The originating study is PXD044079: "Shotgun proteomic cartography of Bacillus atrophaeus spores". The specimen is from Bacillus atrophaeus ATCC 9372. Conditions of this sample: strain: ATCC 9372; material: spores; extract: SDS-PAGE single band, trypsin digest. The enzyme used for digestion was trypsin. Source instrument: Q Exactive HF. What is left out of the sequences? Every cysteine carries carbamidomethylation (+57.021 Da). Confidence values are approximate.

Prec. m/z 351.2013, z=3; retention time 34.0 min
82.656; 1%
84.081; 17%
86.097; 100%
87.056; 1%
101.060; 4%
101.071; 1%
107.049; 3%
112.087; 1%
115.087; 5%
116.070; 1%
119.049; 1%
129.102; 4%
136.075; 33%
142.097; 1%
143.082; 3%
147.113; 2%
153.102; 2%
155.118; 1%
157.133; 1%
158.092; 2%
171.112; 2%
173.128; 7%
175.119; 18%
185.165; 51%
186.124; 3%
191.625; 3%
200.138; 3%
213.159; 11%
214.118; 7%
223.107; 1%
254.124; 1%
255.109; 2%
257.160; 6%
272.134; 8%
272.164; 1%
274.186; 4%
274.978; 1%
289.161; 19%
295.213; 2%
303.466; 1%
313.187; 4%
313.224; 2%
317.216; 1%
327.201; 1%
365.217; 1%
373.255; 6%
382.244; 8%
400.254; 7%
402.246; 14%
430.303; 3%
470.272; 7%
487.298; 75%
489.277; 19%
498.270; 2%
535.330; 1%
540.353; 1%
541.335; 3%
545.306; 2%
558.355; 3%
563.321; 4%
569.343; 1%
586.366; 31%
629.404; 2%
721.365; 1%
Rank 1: KALSYSINR
Conf.: 99%
Formula: C46H78N14O14 | Mass error: -0.1 ppm | Share of listed intensity explained: 49% | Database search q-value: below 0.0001 | Protein: Oligopeptide ABC transporter (Binding lipoprotein) (BATR1942_03350, A0ABM5LUU7) | Location: 319-327
Fragment ions:
82.656; 1% unknown
84.081; 17% K-NH3 immonium
86.097; 100% L/I immonium
87.056; 1% N immonium
101.060; 4% unknown
101.071; 1% unknown
107.049; 3% unknown
112.087; 1% R-NH3 immonium
115.087; 5% unknown
116.070; 1% unknown
119.049; 1% unknown
129.102; 4% unknown
136.075; 33% Y immonium
142.097; 1% unknown
143.082; 3% unknown
147.113; 2% unknown
153.102; 2% unknown
155.118; 1% unknown
157.133; 1% unknown
158.092; 2% y1-NH3
171.112; 2% unknown
173.128; 7% unknown
175.119; 18% y1
185.165; 51% unknown
186.124; 3% unknown
191.625; 3% b4-H2O(2+)
200.138; 3% b2
213.159; 11% unknown
214.118; 7% unknown
223.107; 1% unknown
254.124; 1% unknown
255.109; 2% unknown
257.160; 6% unknown
272.134; 8% y2-NH3
272.164; 1% unknown
274.186; 4% unknown
274.978; 1% unknown
289.161; 19% y2
295.213; 2% b3-H2O
303.466; 1% unknown
313.187; 4% unknown
313.224; 2% b3
317.216; 1% unknown
327.201; 1% unknown
365.217; 1% unknown
373.255; 6% unknown
382.244; 8% b4-H2O
400.254; 7% b4
402.246; 14% y3
430.303; 3% unknown
470.272; 7% unknown
487.298; 75% unknown
489.277; 19% y4
498.270; 2% unknown
535.330; 1% unknown
540.353; 1% unknown
541.335; 3% unknown
545.306; 2% b5-H2O
558.355; 3% unknown
563.321; 4% b5
569.343; 1% unknown
586.366; 31% unknown
629.404; 2% unknown
721.365; 1% y6-H2O